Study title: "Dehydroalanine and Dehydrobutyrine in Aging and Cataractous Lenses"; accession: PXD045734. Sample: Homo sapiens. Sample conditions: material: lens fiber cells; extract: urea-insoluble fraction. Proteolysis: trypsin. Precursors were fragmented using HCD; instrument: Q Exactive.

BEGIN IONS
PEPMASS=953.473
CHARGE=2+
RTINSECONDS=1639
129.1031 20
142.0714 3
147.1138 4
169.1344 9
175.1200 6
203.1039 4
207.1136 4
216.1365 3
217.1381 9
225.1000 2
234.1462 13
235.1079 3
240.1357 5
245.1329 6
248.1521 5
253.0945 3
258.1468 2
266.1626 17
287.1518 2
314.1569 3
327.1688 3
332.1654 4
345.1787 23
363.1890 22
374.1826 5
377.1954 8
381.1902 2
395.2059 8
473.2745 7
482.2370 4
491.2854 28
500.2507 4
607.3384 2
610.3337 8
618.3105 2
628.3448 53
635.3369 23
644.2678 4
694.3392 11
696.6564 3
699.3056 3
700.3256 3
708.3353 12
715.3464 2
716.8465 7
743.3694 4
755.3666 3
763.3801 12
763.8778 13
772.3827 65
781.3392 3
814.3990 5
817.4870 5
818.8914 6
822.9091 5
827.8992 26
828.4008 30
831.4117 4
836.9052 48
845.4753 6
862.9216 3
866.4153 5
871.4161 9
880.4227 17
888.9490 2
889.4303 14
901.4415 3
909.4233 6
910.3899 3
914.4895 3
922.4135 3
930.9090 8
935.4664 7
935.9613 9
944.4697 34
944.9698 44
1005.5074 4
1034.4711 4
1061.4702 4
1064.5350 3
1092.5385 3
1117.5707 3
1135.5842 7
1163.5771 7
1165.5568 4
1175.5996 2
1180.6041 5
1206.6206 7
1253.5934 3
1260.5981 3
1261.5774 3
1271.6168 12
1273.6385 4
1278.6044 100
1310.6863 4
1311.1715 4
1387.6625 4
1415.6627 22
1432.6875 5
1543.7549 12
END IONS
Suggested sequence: LMSFRPIC(cam)SAN(deam)HKESK
Certainty: 0.99
Elemental formula: C81H132N24O25S2 | Calculated mass: 1904.9237 Da | Matched intensity: 79% | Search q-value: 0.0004 | Protein match: Beta-crystallin A3 (CRYBA1, P05813) | Organism: Homo sapiens | Residues the ladder does not order: L1-M2, F4-R5, P6-I7
Fragment assignments:
1278.6044 b11
772.3827 b13++
628.3448 y5
836.9052 b14++
944.9698 parent-NH3++
944.4697 parent-H2O++
828.4008 b14-H2O++ iso1
491.2854 y4
827.8992 b14-H2O++
345.1787 y3-H2O
635.3369 b5
363.1890 y3
1415.6627 b12
129.1031 y1-H2O
880.4227 b15++
266.1626 int(HK)
763.8778 b13-H2O++ iso1
234.1462 y2
1271.6168 y11
763.3801 b13-H2O++
1543.7549 b13
708.3353 b12++
217.1381 a2
871.4161 b15-H2O++
377.1954 int(HKE-H2O)
610.3337 y5-H2O
395.2059 int(HKE)
473.2745 y4-H2O
1163.5771 b10
1135.5842 a10
845.4753 b7
245.1329 b2
240.1357 int(KE-H2O)
1061.4702 y9
332.1654 b3
1005.5074 b8
743.3694 y6
207.1136 int(SF-CO)
482.2370 int(HKES)
831.4117 y14++
147.1138 y1
1387.6625 a12
235.1079 int(SF)
253.0945 int(N(deam)H)
901.4415 y8
1092.5385 b9
1261.5774 b11-NH3
1253.5934 y11-H2O
216.1365 y2-H2O
314.1569 b3-H2O
1260.5981 b11-H2O
258.1468 int(KE)
607.3384 a5
225.1000 int(N(deam)H-CO)
381.1902 int(N(deam)HK)
618.3105 b5-NH3